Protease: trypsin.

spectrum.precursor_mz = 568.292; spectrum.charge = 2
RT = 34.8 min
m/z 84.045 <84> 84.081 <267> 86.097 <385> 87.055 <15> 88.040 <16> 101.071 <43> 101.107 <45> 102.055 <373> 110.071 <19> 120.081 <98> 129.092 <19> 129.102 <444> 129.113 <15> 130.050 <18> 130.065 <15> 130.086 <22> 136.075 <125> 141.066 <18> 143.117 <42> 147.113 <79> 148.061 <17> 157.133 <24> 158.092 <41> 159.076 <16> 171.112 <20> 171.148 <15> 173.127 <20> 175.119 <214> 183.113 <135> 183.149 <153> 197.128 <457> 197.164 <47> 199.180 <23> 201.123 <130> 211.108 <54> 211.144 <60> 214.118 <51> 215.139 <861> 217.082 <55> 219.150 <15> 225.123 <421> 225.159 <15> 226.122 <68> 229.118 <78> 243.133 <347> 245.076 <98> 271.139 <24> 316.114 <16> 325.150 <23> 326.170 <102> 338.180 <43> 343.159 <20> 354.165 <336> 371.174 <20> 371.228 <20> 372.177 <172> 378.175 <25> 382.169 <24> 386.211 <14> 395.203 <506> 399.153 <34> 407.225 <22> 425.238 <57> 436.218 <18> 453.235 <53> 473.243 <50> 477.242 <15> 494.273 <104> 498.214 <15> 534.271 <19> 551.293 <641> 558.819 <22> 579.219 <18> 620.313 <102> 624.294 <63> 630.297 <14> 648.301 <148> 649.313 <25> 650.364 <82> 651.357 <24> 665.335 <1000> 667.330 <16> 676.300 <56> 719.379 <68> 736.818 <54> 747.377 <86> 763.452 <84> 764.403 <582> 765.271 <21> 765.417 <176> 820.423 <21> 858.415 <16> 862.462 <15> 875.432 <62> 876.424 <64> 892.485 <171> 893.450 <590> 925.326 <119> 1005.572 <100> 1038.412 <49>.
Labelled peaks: imm. E-H2O (84.045) | imm. L/I (86.097) | imm. N (87.055) | a1 (102.055) | imm. R (129.113) | imm. Y (136.075) | y1-NH3 (158.092) | y1 (175.119) | internal EV-CO (201.123) | internal EV-H2O (211.108) | internal VN (214.118) | a2 (215.139) | b2-H2O (225.123) | internal EV (229.118) | b2 (243.133) | internal VNG (271.139) | internal EVN-H2O (325.150) | y2 (338.180) | internal EVN (343.159) | b3-H2O (354.165) | b3 (372.177) | y3-NH3 (378.175) | y3 (395.203) | b4-H2O (453.235) | y4-NH3 (477.242) | y4 (494.273) | y5-NH3 (534.271) | y5 (551.293) | b6-H2O (624.294) | y6-NH3 (648.301) | y6 (665.335) | y7-NH3 (747.377) | y7 (764.403) | y8-H2O (875.432) | y8-NH3 (876.424) | y8 (893.450)
Sequence: ELEVNGVGYR - 99%
Mods: none
Molecular formula: C49H78N14O17
Theoretical neutral mass: 1134.5669 Da
Share of listed intensity explained: 66%
Bond coverage: 8 of 9
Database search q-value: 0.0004
Stretches of unproven order: E1-L2